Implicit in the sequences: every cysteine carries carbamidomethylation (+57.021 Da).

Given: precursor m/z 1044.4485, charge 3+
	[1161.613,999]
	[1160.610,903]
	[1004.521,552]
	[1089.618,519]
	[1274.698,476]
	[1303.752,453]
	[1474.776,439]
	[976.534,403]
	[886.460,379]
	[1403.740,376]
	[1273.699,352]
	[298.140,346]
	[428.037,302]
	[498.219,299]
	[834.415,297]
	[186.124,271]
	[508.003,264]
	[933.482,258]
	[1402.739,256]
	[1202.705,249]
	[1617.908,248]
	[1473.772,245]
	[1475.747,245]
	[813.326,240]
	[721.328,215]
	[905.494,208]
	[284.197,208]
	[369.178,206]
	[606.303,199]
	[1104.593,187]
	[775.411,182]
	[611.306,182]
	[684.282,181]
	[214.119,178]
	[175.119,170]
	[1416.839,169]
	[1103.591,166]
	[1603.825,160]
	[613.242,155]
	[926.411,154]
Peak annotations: none
Best hit: unidentified
Neutral mass: 3130.324 Da

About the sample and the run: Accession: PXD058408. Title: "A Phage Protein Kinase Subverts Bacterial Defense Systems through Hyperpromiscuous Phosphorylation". The sample was prepared from Escherichia coli. Experimental condition: material: cells. The peptides come from proteins digested with trypsin. Tandem mass spectra were obtained by HCD.